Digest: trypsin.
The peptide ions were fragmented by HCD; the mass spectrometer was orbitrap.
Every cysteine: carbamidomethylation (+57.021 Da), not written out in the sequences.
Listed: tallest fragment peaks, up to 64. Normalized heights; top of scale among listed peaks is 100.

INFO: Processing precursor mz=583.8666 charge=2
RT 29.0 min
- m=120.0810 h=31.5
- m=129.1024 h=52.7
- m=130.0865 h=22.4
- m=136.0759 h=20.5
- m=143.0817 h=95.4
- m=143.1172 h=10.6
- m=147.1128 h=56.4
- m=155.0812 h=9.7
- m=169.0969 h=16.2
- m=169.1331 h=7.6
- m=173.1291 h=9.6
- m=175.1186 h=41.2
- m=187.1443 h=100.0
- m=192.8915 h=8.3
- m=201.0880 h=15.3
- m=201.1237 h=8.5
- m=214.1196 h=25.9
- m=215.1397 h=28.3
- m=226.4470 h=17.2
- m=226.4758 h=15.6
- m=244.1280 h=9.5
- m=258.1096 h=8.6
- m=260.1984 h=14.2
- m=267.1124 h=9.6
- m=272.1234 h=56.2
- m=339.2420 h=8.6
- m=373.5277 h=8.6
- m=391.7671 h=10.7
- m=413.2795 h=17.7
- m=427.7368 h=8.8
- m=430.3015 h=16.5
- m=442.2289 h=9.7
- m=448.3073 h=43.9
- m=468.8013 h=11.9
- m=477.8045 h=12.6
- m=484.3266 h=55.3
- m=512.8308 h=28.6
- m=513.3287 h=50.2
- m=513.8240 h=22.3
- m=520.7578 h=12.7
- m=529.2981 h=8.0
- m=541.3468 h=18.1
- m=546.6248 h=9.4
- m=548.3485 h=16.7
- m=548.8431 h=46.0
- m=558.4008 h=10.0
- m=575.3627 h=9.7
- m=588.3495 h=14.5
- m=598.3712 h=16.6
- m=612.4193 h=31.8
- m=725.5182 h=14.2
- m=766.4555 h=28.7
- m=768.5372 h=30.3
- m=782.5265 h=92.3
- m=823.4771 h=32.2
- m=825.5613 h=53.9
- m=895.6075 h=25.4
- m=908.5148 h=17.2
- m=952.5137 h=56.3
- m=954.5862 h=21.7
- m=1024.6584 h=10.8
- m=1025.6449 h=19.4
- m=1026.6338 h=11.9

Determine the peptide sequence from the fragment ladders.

The precursor at m/z 583.8666, charge 2+, has a neutral mass of 1165.719 Da.

y-ion series, C-terminus onward, starting at 19.018 (water plus a proton):
y1 175.1186: +156.1008 = R
y? 484.3266: +309.2080 = a gap, not read here
y? 612.4193: +128.0927 = K
y? 782.5265: +170.1072 = a mass that would fit A + V, or G + L/I
y? 895.6075: +113.0810 = L/I
y? 1024.6584: +129.0509 = E
Gap from the last y ion to MH+: 142.07 = possibly A + A

The b series is read from the N-terminus and starts from a proton (1.007):
b2 143.0817: +142.0744 = possibly A + A
b3 272.1234: +129.0417 = E
b5 442.2289: +170.1055 = a mass that would fit A + V, or G + L/I

b 442.2289 plus y 782.5265 differs from the neutral mass plus two protons by 57.02 = G
b 442.2289 plus y 612.4193 differs from the neutral mass plus two protons by 113.08 = L/I

Putting the steps together: [gap 142.0744]ELGLK[gap 309.2080]R. This is not a full sequence. Mass does not tell L from I, so L stands for either.

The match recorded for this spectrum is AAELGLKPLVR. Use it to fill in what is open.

AA accounts for the 142.0744 gap (calc. 142.074).
PLV accounts for the 309.2080 gap (calc. 309.205).
Calculated mass 1165.718 Da; observed 1165.719 Da.

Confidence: very high, 99%
Peak assignments: 143.0817 [b2] | 175.1186 [y1] | 244.1280 [a3] | 272.1234 [b3] | 339.2420 [int(LKP)] | 391.7671 [y7++] | 442.2289 [b5] | 448.3073 [y8++] | 484.3266 [y4] | 512.8308 [y9++] | 548.3485 [y10++] | 575.3627 [parent-NH3++] | 612.4193 [y5] | 782.5265 [y7] | 895.6075 [y8] | 1024.6584 [y9]